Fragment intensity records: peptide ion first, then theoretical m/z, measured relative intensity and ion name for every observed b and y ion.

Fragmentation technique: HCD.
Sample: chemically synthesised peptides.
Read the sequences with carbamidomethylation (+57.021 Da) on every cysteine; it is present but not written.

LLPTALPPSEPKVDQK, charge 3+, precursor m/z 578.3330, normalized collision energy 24
147.113 5 y1
227.175 40 b2
275.171 15 y2
562.801 75 y10^2
619.343 10 y11^2
654.862 20 y12^2
705.385 20 y13^2
753.912 100 y14^2
1124.595 15 y10

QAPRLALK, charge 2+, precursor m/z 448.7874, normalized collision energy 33
147.113 62 y1
200.103 11 b2
260.197 13 y2
319.193 3 b6^2
331.234 4 y3
349.240 10 y6^2
375.735 14 b7^2
384.758 4 y7^2
444.318 2 y4
453.257 2 b4
566.341 5 b5
600.419 2 y5
637.378 24 b6
697.472 100 y6
750.462 28 b7
768.509 15 y7

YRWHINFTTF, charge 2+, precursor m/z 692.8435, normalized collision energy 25
166.086 28 y1
267.134 59 y2
320.172 11 b2
368.182 17 y3
435.722 51 b6^2
506.251 12 b3
509.256 81 b7^2
515.250 10 y4
559.780 100 b8^2
610.304 75 b9^2
629.293 12 y5
643.310 42 b4
742.377 6 y6
756.394 73 b5
870.437 34 b6
879.436 8 y7
1017.505 35 b7
1065.515 6 y8
1118.553 30 b8
1219.601 6 b9

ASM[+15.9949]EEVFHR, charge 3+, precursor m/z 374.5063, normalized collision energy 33
156.593 7 y2^2
159.076 11 b2
175.119 84 y1
230.127 9 y3^2
279.661 6 y4^2
306.112 4 b3
312.178 68 y2
344.182 2 y5^2
408.704 4 y6^2
435.154 2 b4
459.246 100 y3
482.221 4 y7^2
525.737 1 y8^2
558.315 60 y4
687.357 47 y5
816.400 48 y6

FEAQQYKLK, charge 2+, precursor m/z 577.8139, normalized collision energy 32
147.113 20 y1
260.197 18 y2
277.118 79 b2
348.155 13 b3
388.292 17 y3
404.240 4 y6^2
439.758 28 y7^2
476.214 5 b4
504.280 12 y8^2
551.355 22 y4
604.273 4 b5
679.414 25 y5
767.336 3 b6
807.472 21 y6
878.509 100 y7
895.431 1 b7
1007.552 20 y8

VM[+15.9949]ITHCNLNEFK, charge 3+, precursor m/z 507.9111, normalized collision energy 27
147.113 10 y1
247.111 22 b2
294.181 26 y2
299.655 3 b5^2
360.195 2 b3
379.670 2 b6^2
423.224 3 y3
436.691 5 b7^2
461.243 2 b4
462.716 6 y7^2
493.233 3 b8^2
531.245 32 y8^2
537.267 10 y4
550.255 5 b9^2
581.769 31 y9^2
598.302 2 b5
614.776 4 b10^2
638.311 83 y10^2
650.351 7 y5
711.829 100 y11^2
764.394 9 y6
872.375 3 b7
924.424 14 y7
985.459 2 b8
1061.483 6 y8
1162.531 3 y9

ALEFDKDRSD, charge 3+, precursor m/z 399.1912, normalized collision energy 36
134.045 5 y1
185.128 10 b2
221.077 6 y2
310.654 19 y5^2
368.167 20 y6^2
377.178 60 y3
441.701 24 y7^2
492.205 82 y4
506.223 9 y8^2
562.765 2 y9^2
620.300 100 y5
735.327 86 y6
882.395 30 y7
1011.438 8 y8

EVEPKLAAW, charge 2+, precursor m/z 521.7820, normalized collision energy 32
205.097 100 y1
229.118 15 b2
276.134 31 y2
343.205 9 y6^2
460.255 2 y4
583.309 9 b5
588.350 5 y5
685.403 37 y6
696.393 16 b6
767.430 35 b7
814.446 9 y7
838.467 36 b8

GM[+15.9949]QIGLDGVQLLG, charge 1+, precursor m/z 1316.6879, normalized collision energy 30
205.064 24 b2
333.123 100 b3
430.266 10 y4
446.207 46 b4
503.228 18 b5
616.312 40 b6
731.339 20 b7
788.361 14 b8
887.429 32 b9
1015.488 21 b10
1128.572 14 b11

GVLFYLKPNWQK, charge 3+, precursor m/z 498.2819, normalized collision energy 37
147.113 10 y1
157.097 27 b2
270.181 9 b3
275.171 7 y2
336.677 3 y5^2
400.724 9 y6^2
457.266 3 y7^2
461.251 16 y3
538.798 9 y8^2
575.294 8 y4
612.332 6 y9^2
672.346 100 y5
800.441 31 y6
913.525 17 y7
1076.589 9 y8
1223.657 1 y9

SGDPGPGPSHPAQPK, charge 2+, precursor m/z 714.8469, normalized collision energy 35
145.061 4 b2
147.113 6 y1
244.166 62 y2
260.088 14 b3
357.140 3 b4
372.224 3 y3
414.162 13 b5
431.233 7 y8^2
443.261 3 y4
459.743 9 y9^2
508.270 63 y10^2
511.215 2 b6
536.780 32 y11^2
540.314 38 y5
568.236 4 b7
585.307 100 y12^2
642.820 1 y13^2
677.373 5 y6
764.405 2 y7
861.458 18 y8
889.380 6 b10
918.479 13 y9
1015.532 23 y10
1057.470 2 b12
1072.553 16 y11
1169.606 6 y12
1185.528 9 b13

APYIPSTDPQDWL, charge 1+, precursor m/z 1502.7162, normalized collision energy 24
332.160 2 b3
445.245 8 b4
542.297 2 b5
629.329 2 b6
658.320 21 y5
730.377 5 b7
773.346 3 y6
845.404 52 b8
874.394 2 y7
1058.479 100 y9
1070.515 5 b10
1171.563 21 y10
1185.542 24 b11
1334.626 8 y11
1371.622 25 b12
1431.679 4 y12